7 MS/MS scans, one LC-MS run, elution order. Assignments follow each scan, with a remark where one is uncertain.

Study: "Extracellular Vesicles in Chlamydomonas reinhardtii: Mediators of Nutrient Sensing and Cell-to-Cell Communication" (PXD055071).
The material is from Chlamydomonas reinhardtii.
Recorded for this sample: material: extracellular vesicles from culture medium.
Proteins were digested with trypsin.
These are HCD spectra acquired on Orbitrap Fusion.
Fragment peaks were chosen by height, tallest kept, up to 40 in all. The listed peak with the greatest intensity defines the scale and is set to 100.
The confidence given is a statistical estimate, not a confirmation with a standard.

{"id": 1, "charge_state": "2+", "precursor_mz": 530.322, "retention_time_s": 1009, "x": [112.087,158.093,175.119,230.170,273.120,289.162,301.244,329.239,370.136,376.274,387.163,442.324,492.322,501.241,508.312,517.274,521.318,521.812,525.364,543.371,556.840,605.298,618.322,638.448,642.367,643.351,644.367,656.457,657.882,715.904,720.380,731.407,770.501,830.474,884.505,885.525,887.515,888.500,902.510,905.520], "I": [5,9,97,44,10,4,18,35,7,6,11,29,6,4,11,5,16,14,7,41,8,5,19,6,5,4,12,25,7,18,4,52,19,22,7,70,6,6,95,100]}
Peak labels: 175.12 (y1+ +R), 517.27 (y4+ +LND), 618.32 (y5+ +T), 731.41 (y6+ +I), 329.24 (b1+ +(tmt)-V), 442.32 (b2+ +I), 543.37 (b3+ +T), 656.46 (b4+ +L), 770.50 (b5+ +N), 885.53 (b6+ +D), 158.09 (y1-NH3+), 273.12 (y2-NH3+), 387.16 (y3-NH3+), 525.36 (b3-H2O+), 638.45 (b4-H2O+), 301.24 (a1+), 521.32 (parent-H2O++), 521.81 (parent-NH3++), 112.09 (imm. R-NH3), 230.17 (tag ion)
Peptide candidates:
1. (tmt)-VITLNDR 0.99
Calculated mass: 1058.6287 Da | Explained intensity: 61%

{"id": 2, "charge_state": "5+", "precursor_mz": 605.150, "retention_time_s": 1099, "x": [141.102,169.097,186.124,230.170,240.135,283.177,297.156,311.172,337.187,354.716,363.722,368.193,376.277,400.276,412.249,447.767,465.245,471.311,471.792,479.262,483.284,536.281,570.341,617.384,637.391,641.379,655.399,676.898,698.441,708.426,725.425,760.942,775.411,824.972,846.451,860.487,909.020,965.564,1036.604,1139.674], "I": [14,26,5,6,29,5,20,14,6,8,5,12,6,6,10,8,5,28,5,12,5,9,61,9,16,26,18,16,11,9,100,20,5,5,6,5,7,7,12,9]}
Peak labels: 376.28 (y1+ +K(tmt)), 617.38 (y4+ +PGS), 1139.67 (y9+), 570.34 (y9++), 641.38 (y11++ +AA), 676.90 (y12++ +A), 725.43 (y13++ +P), 760.94 (y14++ +A), 824.97 (y15++ +Q), 860.49 (y16++ +A), 909.02 (y17++ +P), 400.28 (b2+ +(tmt)-VA), 471.31 (b3+ +A), 655.40 (b5+ +PS), 965.56 (b9+), 1036.60 (b10+ +A), 637.39 (b5-H2O+), 708.43 (b6-H2O+), 141.10 (int. AP-CO), 169.10 (int. AP), 240.14 (int. AAP), 297.16 (int. PAQ), 311.17 (int. APAA), 337.19 (int. APAP), 368.19 (int. APAQ), 465.25 (int. PAPAQ), 479.26 (int. PAAAPA), 536.28 (int. PAPAQA), 230.17 (tag ion)
Peptide candidates:
1. (tmt)-VAAPSAPAAAPAPAQAPAAAPTPARPGSK(tmt) as its M+1 isotope 0.99
Calculated mass: 3019.6973 Da | Explained intensity: 88%

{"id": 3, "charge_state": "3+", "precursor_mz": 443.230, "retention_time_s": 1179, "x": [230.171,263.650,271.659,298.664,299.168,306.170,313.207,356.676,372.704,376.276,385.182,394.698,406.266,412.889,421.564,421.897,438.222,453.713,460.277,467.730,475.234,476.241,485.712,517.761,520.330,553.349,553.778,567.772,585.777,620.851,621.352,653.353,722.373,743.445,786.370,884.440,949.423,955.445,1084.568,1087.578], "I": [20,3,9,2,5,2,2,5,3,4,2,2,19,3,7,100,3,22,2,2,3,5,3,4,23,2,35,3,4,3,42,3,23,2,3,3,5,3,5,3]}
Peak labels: 376.28 (y1+ +K(tmt)), 520.33 (y3+ +GS), 476.24 (y6++ +FFD(na)), 467.73 (y6-NH3++), 460.28 (b2-CH4SO+), 421.90 (parent-CH4SO+++), 230.17 (tag ion)
Peptide candidates:
1. (tmt)-M(ox)FFDGSK(tmt), carrying a sodium ion in place of a proton (+21.982 Da) at an undetermined site 0.25
2. anything else 0.75

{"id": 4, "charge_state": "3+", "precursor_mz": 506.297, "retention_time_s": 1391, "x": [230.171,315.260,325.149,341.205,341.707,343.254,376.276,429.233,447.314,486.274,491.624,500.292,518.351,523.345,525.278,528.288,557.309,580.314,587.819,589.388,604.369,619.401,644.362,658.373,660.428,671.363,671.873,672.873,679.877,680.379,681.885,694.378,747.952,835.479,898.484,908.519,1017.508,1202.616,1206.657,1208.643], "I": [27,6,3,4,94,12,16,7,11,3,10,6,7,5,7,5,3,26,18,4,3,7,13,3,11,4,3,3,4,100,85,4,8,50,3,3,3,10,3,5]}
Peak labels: 376.28 (y1+ +K(tmt)), 447.31 (y2+ +A), 518.35 (y3+ +A), 589.39 (y4+ +A), 660.43 (y5+ +A), 898.48 (y7+ +TD(na)), 587.82 (y9++ +YI), 343.25 (b1+ +(tmt)-I), 619.40 (b3+ +YI), 315.26 (a1+), 500.29 (parent-H2O+++), 230.17 (tag ion)
Peptide candidates:
1. (tmt)-IYITDAAAAK(tmt), carrying a sodium ion in place of a proton (+21.982 Da) at an undetermined site 0.90

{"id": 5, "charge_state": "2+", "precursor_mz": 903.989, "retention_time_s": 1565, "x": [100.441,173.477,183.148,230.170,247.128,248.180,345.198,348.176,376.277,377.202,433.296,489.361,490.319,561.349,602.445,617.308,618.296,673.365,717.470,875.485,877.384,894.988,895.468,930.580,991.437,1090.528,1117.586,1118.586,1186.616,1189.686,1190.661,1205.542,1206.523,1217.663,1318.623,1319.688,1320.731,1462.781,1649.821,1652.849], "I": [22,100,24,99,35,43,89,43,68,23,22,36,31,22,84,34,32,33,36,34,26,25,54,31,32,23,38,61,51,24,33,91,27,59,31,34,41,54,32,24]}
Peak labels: 376.28 (y1+ +K(tmt)), 489.36 (y2+ +L), 602.45 (y3+ +L), 717.47 (y4+ +D), 930.58 (y6+ +NV), 1189.69 (y8+ +C(cam)V), 1462.78 (y11+ +SAD), 345.20 (b1+ +(tmt)-N(deam)), 618.30 (b4+ +SAD), 991.44 (b7+ +C(cam)VN), 1205.54 (b9+ +VD), 1318.62 (b10+ +L), 894.99 (parent-H2O++), 895.47 (parent-NH3++), 230.17 (tag ion)
Peptide candidates:
1. (tmt)-N(deam)SADC(cam)VNVDLLK(tmt) 0.99
Calculated mass: 1805.9599 Da | Explained intensity: 46%

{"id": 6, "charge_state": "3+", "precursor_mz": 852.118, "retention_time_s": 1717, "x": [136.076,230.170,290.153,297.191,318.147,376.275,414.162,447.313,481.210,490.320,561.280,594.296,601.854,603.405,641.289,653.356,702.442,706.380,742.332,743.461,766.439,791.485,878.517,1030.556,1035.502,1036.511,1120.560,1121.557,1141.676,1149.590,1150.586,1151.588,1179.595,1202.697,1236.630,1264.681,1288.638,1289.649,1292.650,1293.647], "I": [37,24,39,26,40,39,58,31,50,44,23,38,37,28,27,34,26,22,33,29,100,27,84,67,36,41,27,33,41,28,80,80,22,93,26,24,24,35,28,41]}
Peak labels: 376.28 (y1+ +K(tmt)), 447.31 (y2+ +A), 1120.56 (y8+), 1288.64 (y10+ +PA), 743.46 (b5+), 1150.59 (b8+ +YED), 136.08 (imm. Y), 230.17 (tag ion), 1121.56 (y8+ isotope), 1151.59 (b8+ isotope), 1289.65 (y10+ isotope)
Peptide candidates:
1. (tmt)-EIIGTYEDIPAPDMNTDAK(tmt) as its M+3 isotope 0.55
2. anything else 0.45

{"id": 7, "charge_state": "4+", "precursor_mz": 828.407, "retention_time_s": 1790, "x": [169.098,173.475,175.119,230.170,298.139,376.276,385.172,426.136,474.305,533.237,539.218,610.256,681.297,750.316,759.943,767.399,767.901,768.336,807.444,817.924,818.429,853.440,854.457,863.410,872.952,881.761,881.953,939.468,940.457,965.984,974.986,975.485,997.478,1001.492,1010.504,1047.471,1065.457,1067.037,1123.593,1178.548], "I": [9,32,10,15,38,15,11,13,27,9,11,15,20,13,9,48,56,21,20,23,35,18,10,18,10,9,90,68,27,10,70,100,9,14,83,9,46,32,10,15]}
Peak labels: 175.12 (y1+ +R), 474.31 (y4+ +SVI), 863.41 (y7+ +NC(cam)D), 767.40 (y11++), 817.92 (y12++ +T), 853.44 (y13++ +A), 881.95 (y14++ +G), 939.47 (y15++ +D), 974.99 (y16++ +A), 1010.50 (y17++ +A), 1067.04 (y18++ +L), 1123.59 (y19++ +I), 426.14 (b3+ +M(ox)YD), 539.22 (b4+ +L), 610.26 (b5+ +A), 681.30 (b6+ +A), 768.34 (b7+ +S), 1065.46 (b10+ +PAE), 1178.55 (b11+ +I), 872.95 (y14-H2O++), 965.98 (y16-H2O++), 1001.49 (y17-H2O++), 750.32 (b7-H2O+), 169.10 (int. PA), 298.14 (int. PAE), 385.17 (int. SPAE), 230.17 (tag ion), 767.90 (y11++ isotope), 818.43 (y12++ isotope), 975.49 (y16++ isotope)
Peptide candidates:
1. M(ox)YDLAASPAEILAADGATPTK(tmt)DNC(cam)DSVIR 0.99
Calculated mass: 3309.6060 Da | Explained intensity: 86%